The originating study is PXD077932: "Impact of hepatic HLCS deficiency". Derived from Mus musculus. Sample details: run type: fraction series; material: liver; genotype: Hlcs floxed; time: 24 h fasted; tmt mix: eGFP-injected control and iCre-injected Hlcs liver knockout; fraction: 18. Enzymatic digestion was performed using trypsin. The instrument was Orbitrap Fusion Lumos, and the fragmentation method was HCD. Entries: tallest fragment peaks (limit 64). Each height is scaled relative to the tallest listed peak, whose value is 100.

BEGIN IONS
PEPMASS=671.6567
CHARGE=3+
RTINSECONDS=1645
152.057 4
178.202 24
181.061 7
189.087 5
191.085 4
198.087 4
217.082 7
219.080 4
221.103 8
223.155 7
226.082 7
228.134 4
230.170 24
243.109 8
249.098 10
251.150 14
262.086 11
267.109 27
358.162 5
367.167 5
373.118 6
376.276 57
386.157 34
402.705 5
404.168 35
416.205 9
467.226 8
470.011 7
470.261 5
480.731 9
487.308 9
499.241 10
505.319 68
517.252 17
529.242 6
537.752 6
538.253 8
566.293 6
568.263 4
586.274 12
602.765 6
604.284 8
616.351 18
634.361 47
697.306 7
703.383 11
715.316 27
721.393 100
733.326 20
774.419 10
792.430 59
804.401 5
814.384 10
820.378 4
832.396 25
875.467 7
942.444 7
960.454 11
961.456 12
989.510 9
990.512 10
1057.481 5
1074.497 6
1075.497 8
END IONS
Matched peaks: [(189.087, "int(SE-CO)"), (191.085, "int(M(ox)A-CO)"), (217.082, "int(SE)"), (219.080, "int(M(ox)A)"), (223.155, "int(HL-CO)"), (228.134, "int(VQ)"), (230.170, "intact tag"), (243.109, "int(QN)"), (249.098, "b2-H2O"), (251.150, "int(HL)"), (262.086, "int(NM(ox))"), (267.109, "b2"), (358.162, "b6-H2O++"), (367.167, "b6++"), (376.276, "y1"), (386.157, "b3-H2O"), (404.168, "b3"), (467.226, "int(HLSE)"), (480.731, "b8++"), (487.308, "y2-H2O"), (499.241, "b4-H2O"), (505.319, "y2"), (517.252, "b4"), (529.242, "b9-NH3++"), (537.752, "b9++"), (538.253, "b9++ 13C"), (586.274, "b5-H2O"), (604.284, "b5"), (616.351, "y3-H2O"), (634.361, "y3"), (703.383, "y4-H2O"), (715.316, "b6-H2O"), (721.393, "y4"), (733.326, "b6"), (774.419, "y5-H2O"), (792.430, "y5"), (804.401, "a7"), (814.384, "b7-H2O"), (832.396, "b7"), (875.467, "y6-CH4SO"), (960.454, "b8"), (961.456, "b8 13C"), (989.510, "y7-CH4SO"), (990.512, "y7-CH4SO 13C"), (1074.497, "b9"), (1075.497, "b9 13C")]
Best candidate: EHHLSEVQNM(ox)ASEEK(tmt)
Certainty: confident
Modifications: oxidation on M10 and a TMT 6/10/11-plex tag on K15; Formula: C80[13C]4H134N23[15N]O31S; Explained intensity: 87%; Bonds covered: 13 of 14; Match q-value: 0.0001; Organism: Mus musculus; Order not fixed by the main ion series: E1-H2